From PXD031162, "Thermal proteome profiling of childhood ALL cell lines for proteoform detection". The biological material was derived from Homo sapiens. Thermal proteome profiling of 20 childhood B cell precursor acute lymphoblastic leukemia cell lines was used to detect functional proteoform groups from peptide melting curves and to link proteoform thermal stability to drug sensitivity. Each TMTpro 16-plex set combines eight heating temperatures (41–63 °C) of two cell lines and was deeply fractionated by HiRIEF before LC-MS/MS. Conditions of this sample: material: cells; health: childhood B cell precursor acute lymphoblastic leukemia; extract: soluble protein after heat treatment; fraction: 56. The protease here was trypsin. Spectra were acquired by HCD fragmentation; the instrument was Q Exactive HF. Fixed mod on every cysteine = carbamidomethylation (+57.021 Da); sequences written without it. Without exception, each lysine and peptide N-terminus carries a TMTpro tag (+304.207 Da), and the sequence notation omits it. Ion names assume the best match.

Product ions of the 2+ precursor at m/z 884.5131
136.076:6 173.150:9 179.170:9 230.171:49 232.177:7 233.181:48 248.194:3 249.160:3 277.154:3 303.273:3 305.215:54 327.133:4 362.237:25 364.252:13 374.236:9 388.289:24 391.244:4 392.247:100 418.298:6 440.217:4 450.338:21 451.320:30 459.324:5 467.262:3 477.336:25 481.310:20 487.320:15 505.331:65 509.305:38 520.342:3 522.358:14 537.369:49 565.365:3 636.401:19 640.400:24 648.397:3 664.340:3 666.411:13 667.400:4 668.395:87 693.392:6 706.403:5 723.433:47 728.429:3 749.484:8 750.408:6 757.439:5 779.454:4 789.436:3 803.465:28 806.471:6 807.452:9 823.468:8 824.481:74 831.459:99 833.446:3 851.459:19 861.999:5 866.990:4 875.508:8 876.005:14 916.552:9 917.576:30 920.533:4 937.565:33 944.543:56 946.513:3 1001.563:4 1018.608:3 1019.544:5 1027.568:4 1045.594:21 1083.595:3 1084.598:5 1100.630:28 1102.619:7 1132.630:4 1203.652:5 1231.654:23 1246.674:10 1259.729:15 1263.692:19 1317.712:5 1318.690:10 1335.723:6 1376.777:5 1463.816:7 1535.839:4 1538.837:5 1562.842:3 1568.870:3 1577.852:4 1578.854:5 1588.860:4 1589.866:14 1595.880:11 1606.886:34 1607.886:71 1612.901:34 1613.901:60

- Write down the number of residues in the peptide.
  The peptide is 12 residues long.

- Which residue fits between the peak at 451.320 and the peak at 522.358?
  Measured gap 71.038 versus residue mass 71.037: a match to alanine (A).

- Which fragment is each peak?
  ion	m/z
y1	451.32
y2	522.36
y3	636.40
y4	749.48
y6	917.58
y10	1259.73
b1	362.24
b2	509.31
b4	693.39
b5	750.41
b6	851.46
b8	1019.54
b9	1132.63
b10	1246.67
b11	1317.71
y2-17	505.33
b6-18	833.45
a2	481.31
a6	823.47
precursor-18(2+)	875.51
precursor-17(2+)	876.01
intact tag	305.22

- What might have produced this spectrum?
  1. GFPSGTPALNAK - highly likely